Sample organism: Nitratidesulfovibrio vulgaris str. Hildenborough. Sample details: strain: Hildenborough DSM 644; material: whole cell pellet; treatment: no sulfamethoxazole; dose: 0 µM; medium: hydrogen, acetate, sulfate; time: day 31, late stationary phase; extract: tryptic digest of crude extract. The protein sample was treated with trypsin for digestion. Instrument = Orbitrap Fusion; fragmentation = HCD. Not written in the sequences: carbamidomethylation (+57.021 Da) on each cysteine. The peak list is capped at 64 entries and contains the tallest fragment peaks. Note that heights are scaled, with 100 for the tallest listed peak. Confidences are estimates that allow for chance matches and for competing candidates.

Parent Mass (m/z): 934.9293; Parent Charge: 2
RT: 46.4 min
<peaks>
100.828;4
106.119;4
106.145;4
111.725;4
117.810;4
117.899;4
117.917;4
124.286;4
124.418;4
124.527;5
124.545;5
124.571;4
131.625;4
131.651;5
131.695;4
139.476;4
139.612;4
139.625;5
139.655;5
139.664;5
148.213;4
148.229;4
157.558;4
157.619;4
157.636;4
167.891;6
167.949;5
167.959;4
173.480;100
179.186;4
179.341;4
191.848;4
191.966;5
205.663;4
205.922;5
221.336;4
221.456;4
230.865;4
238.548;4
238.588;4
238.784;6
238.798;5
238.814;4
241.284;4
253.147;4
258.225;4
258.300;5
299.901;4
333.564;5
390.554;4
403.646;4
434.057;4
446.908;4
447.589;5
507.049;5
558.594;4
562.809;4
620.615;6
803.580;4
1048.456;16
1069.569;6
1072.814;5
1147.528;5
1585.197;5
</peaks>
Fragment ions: 1048.46: y9+; 1147.53: y10+
Leading candidate: ADLTYGTVSNDDEALER
Probability: 0.60